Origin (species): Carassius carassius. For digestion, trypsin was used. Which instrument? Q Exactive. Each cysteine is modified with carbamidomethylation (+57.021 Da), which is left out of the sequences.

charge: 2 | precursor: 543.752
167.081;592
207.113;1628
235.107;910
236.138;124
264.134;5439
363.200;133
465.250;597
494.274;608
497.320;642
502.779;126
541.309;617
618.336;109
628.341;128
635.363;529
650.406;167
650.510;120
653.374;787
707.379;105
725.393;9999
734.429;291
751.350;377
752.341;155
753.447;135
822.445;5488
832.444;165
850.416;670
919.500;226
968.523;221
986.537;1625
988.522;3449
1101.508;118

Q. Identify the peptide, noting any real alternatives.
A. S[+79.9663]PPPSPTAPR (almost certain)

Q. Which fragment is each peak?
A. 167.081 b2-H3PO4, 264.134 b3-H3PO4, 363.200 y7++, 541.309 y5, 628.341 y6, 707.379 y7-H2O, 725.393 y7, 822.445 y8, 919.500 y9